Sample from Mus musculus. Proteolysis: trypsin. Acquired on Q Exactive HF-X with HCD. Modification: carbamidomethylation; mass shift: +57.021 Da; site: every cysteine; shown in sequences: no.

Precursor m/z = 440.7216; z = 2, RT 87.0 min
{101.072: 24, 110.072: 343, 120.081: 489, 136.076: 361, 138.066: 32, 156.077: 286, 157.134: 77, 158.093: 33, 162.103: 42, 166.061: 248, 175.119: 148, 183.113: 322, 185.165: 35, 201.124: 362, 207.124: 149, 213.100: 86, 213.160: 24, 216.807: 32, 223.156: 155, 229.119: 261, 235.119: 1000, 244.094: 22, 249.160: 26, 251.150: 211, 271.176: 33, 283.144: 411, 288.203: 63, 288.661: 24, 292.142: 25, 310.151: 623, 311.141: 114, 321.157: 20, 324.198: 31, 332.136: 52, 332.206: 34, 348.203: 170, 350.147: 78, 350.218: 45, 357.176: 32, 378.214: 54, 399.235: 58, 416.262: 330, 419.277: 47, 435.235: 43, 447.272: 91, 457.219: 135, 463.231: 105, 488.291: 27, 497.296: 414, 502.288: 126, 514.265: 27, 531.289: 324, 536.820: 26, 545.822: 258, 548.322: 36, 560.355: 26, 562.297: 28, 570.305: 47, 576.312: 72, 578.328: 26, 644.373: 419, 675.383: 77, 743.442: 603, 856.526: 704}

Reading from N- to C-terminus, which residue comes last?
Histidine, H.

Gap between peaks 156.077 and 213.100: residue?
Taking the difference yields 57.023, in agreement with glycine (G), residue mass 57.021.

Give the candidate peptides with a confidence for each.
FYLFPGH (firm)

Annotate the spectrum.
156.077 -> y1; 213.100 -> y2; 310.151 -> y3; 457.219 -> y4; 570.305 -> y5; 311.141 -> b2; 138.066 -> y1-H2O; 292.142 -> y3-H2O; 283.144 -> a2; 110.072 -> Imm-H; 120.081 -> Imm-F; 136.076 -> Imm-Y
Likely co-fragmented peptide: LDPHLVLDQLR (3+, m/z 440.26): 175.119 -> y1; 229.119 -> b2; 288.203 -> y2; 416.262 -> y3; 463.231 -> b4; 531.289 -> y4; 576.312 -> b5; 644.373 -> y5; 675.383 -> b6; 743.442 -> y6; 856.526 -> y7